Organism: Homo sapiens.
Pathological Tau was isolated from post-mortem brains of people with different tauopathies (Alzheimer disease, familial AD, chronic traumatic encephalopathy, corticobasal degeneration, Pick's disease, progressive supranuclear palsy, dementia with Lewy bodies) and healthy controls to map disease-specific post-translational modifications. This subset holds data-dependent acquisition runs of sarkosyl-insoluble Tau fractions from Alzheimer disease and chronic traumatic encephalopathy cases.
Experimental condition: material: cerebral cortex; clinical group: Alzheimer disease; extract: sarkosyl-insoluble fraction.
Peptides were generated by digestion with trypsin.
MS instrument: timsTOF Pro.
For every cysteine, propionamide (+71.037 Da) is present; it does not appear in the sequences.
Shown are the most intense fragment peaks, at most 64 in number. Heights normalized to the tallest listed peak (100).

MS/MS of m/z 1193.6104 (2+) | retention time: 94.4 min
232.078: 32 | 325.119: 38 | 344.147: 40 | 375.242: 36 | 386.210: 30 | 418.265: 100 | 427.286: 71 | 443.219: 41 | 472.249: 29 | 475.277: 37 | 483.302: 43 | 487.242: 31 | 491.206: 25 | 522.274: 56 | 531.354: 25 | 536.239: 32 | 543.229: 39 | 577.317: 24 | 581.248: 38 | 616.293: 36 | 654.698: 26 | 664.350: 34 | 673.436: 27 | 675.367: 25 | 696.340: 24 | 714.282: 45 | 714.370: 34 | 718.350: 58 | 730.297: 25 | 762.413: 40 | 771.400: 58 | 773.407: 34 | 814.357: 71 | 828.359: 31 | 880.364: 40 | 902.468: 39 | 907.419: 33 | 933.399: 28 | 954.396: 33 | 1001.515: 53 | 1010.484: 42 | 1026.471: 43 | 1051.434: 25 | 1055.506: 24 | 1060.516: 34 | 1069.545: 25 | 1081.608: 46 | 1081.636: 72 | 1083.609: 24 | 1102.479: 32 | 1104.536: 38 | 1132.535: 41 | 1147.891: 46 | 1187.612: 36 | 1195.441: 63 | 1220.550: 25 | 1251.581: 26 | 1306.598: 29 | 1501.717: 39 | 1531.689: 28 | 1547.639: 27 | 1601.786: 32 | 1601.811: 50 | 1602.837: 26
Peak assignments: 418.265 = y4 | 531.354 = y5 | 673.436 = y7 | 1601.811 = y15 | 483.302 = b6 | 1306.598 = b13
Best match: IGVVGGCQEYTGAPYFAAISALK
Confidence: 90%
Theoretical neutral mass: 2385.2039 Da
Share of listed intensity explained: 11%
Protein: ATP-dependent (S)-NAD(P)H-hydrate dehydratase (NAXD, Q8IW45)
Organism: Homo sapiens
Neutral mass: 2385.206 Da
Order taken from the database: I1-G6, C7-Q8, E9-A13, P14-F16, S20-K23